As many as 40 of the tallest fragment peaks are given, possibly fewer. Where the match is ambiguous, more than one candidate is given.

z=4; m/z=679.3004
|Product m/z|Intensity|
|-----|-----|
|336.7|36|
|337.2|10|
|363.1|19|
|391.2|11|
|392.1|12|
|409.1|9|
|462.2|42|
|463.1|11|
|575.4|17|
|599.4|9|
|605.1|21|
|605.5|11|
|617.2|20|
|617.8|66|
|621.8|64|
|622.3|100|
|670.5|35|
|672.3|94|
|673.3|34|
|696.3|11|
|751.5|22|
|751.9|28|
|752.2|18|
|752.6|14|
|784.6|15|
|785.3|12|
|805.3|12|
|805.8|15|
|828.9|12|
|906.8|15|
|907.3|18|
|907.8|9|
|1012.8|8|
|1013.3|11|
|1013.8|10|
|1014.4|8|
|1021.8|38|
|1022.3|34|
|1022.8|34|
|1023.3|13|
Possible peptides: no reliable match

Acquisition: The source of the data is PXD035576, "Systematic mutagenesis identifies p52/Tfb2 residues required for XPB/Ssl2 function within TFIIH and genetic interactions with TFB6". The sample under study is from Saccharomyces cerevisiae. Proteins were digested with trypsin. Acquired on Orbitrap Eclipse. Low-resolution MS/MS; allow 0.5 m/z on fragment masses.